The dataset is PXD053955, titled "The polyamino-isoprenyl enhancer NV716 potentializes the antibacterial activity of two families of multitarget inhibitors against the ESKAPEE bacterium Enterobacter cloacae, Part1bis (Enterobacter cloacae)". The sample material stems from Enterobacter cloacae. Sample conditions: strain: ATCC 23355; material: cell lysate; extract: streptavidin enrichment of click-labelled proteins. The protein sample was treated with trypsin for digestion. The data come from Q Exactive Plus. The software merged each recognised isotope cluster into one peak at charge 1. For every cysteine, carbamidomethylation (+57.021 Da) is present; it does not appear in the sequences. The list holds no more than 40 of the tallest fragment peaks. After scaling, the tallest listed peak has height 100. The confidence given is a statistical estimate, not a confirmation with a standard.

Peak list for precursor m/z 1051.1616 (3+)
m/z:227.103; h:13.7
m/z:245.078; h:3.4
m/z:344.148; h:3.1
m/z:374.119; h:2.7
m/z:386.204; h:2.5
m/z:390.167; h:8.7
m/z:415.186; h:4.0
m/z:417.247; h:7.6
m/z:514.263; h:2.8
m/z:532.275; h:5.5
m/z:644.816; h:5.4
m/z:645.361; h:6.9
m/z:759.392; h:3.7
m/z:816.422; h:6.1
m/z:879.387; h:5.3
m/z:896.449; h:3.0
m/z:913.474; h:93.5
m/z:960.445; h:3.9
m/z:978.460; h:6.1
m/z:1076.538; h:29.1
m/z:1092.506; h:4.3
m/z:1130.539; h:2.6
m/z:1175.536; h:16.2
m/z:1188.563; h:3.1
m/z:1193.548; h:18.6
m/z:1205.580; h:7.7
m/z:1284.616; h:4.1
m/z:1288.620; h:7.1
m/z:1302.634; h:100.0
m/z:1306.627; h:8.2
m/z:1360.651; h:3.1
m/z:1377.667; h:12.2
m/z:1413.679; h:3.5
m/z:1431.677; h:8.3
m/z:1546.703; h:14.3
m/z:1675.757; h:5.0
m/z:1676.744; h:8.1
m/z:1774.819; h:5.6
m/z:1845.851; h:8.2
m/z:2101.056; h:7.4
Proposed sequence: VASGAGASN(+0.98)YVNTIAVEDEPEYPGNLDLER
Confidence: very likely
Modifications: deamidation on N9; Elemental formula: C135H207N35O52; Calculated monoisotopic mass: 3150.4629 Da; Bond coverage: 20 of 29; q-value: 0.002
Assigned peaks: 417.25 -> y3 | 532.28 -> y4 | 645.36 -> y5 | 759.39 -> y6 | 816.42 -> y7 | 913.47 -> y8 | 1076.54 -> y9 | 1205.58 -> y10 | 1302.63 -> y11 | 1431.68 -> y12 | 1546.70 -> y13 | 1675.76 -> y14 | 1774.82 -> y15 | 1845.85 -> y16 | 386.20 -> b5 | 514.26 -> b7 | 879.39 -> b10 | 978.46 -> b11 | 1092.51 -> b12 | 1193.55 -> b13 | 1306.63 -> b14 | 1377.67 -> b15 | 896.45 -> y8-NH3 | 1188.56 -> y10-NH3 | 1284.62 -> y11-H2O | 1413.68 -> y12-H2O | 960.45 -> b11-H2O | 1175.54 -> b13-H2O | 1288.62 -> b14-H2O | 1360.65 -> b15-NH3 | 227.10 -> int EP | 245.08 -> int ED | 344.15 -> int VED | 374.12 -> int EDE | 390.17 -> int PEY | 415.19 -> int AVED